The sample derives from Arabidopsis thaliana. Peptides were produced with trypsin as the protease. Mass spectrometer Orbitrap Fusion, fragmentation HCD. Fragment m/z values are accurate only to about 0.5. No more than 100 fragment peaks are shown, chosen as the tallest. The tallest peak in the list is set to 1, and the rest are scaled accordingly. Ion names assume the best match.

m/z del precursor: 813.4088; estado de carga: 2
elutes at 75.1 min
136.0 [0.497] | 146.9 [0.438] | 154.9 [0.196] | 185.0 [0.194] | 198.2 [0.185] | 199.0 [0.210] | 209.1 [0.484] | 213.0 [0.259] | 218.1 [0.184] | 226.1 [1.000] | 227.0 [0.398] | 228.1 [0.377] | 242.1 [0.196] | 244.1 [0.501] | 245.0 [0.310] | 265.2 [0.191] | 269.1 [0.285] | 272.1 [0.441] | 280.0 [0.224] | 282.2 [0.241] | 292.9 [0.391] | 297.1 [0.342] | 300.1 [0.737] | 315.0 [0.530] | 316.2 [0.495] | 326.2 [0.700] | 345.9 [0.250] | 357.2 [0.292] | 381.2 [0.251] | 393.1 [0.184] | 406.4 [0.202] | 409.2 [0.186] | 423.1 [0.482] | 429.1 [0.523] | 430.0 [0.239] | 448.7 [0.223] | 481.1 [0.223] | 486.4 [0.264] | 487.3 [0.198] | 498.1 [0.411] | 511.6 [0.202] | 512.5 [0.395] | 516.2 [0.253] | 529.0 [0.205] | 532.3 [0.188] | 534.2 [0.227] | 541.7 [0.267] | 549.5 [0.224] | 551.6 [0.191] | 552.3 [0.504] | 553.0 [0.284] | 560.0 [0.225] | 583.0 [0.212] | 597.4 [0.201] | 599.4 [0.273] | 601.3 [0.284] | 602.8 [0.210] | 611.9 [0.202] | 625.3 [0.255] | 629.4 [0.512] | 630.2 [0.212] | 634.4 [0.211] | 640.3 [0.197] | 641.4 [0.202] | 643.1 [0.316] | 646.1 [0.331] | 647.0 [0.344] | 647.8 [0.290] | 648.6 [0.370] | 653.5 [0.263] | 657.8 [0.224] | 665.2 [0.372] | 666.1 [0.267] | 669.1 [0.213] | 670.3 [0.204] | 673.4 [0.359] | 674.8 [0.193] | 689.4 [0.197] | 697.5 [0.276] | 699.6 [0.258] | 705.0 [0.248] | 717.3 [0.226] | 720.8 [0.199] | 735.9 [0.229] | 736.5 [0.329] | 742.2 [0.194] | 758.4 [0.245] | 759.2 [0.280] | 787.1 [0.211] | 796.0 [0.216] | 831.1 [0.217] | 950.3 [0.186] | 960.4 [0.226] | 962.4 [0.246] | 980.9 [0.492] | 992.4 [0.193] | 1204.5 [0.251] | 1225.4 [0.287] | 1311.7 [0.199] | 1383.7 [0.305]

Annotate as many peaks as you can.
imm Y = 136.0, y1 = 146.9, b2-H2O = 226.1, y2-H2O = 242.1, b2 = 244.1, b3-H2O = 297.1, b3 = 315.0, y3 = 423.1, b5-NH3 = 516.2, y4-H2O = 534.2, y4 = 552.3, b6 = 646.1, y5 = 665.2, y6 = 736.5, y8-H2O = 962.4, y11 = 1311.7

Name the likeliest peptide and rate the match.
  DKASMLDEAIEYLK [near certain, 99%]

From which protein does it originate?
Transcription factor ALC (ALC, Q9FHA2), residues 127 to 140; the same sequence is also encoded elsewhere (other genes: 9).

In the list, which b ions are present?
b2, b3 and b6.

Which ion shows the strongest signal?
It is b2-H2O at m/z 226.1: the first 2 residues (DK), charge 1+ after loss of water.